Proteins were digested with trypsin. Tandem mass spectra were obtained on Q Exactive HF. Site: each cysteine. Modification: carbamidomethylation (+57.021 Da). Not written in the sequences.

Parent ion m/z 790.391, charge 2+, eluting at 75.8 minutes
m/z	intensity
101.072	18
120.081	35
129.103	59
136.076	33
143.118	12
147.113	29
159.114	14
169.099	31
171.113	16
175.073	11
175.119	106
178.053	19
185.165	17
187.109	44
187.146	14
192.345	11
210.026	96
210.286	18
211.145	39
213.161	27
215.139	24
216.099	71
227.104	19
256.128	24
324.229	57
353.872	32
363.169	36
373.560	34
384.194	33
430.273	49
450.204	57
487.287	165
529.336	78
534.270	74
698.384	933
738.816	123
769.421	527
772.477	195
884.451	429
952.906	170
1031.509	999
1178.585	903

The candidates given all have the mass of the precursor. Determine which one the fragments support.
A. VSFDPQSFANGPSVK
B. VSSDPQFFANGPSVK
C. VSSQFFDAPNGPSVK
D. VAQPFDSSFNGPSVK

Choose C, VSSQFFDAPNGPSVK. Match counts for b and y ions: 4 for A, 4 for B, 8 for C and 4 for D.

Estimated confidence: 99%
Fragment ions:
101.072	immonium Q
120.081	immonium F
129.103	y1-18
147.113	y1
159.114	a2
169.099	b2-18
175.073	internal SS
187.109	b2
216.099	internal SQ
256.128	b3-18
363.169	internal SQF
487.287	y5
698.384	y7
769.421	y8
884.451	y9
1031.509	y10
1178.585	y11